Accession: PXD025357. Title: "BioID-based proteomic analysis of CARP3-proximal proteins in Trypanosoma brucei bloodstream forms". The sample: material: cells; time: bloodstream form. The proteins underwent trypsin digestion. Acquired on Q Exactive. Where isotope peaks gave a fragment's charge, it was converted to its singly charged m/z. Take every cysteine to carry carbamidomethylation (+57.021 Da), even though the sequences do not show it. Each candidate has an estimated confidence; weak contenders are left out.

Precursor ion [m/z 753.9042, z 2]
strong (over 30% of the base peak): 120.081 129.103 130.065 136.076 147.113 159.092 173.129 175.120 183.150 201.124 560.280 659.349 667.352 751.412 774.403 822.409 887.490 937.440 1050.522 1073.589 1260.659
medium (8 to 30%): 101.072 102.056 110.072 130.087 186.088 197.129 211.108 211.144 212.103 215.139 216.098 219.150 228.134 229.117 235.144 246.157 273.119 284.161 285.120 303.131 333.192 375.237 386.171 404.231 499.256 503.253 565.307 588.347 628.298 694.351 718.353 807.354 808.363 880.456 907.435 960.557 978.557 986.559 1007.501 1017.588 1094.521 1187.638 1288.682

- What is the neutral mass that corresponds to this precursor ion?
  1505.794 Da, i.e. (m/z − 1.00728) × 2.

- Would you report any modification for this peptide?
  None.

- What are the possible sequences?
  VFPLLNEEFVGSR 0.99

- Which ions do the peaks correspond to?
  175.120  y1
565.307  y5
694.351  y6
937.440  y8
1050.522  y9
1260.659  y11
219.150  a2
102.056  E immonium
120.081  F immonium

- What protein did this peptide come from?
  Flagellar Member 5 (Tb09.211.4280, Q38D82), residues 290 to 302.

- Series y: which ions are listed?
  y1, y5, y6, y8, y9 and y11.

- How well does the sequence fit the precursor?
  We calculate m/z 753.9012, so the error is +4.0 ppm.

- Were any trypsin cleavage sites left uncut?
  No missed sites.